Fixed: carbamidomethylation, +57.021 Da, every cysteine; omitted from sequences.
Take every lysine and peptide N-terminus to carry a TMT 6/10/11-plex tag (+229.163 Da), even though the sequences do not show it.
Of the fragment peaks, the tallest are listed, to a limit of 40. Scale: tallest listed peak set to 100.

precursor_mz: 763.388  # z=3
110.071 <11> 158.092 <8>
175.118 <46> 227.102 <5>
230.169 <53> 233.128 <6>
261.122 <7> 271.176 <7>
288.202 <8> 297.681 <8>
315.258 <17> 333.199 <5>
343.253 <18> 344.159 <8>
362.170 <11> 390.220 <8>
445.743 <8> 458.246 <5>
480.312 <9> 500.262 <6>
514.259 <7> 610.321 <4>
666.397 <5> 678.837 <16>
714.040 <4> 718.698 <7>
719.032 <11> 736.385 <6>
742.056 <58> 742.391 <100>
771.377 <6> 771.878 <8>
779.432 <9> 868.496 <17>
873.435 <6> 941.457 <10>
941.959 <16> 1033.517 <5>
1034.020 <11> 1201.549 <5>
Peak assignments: y1+ +R (175.118) | y2+ +L (288.202) | b1+ +I (343.253) | b2+ +H (480.312) | b3++ +N (297.681) | b4++ +A (333.199) | b5+ +N (779.432) | b5++ (390.220) | b10++ (678.837) | b12++ +GQ (771.377) | y1-NH3+ (158.092) | y2-NH3+ (271.176) | y8-CH4SO+ (868.496) | a1+ (315.258) | precursor-CH4SO+++ (742.056) | Imm-H (110.071) | cleaved tag (230.169) | precursor-CH4SO+++ M+1 (742.391) | b12++ M+1 (771.878)
Top hit: IHNANPELTDGQIQAM[Oxidation]LR and a sodium ion in place of a proton (+21.982 Da), position not fixed by the fragments 90%
Taxon: Mus musculus

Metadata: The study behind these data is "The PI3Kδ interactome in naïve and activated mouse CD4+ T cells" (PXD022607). Sample organism: Mus musculus. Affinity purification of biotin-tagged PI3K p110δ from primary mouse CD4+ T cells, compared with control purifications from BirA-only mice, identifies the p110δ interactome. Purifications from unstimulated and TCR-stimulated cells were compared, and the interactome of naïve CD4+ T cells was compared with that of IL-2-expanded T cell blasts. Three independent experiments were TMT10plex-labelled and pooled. The sample: material: CD4+ T cell blasts; extract: streptavidin affinity purification; mixed: p110δ-AviTag vs control pull-down, unstimulated vs TCR-stimulated. Proteolysis was carried out with trypsin. The fragmentation method was HCD, and the measurements were made on Q Exactive Plus.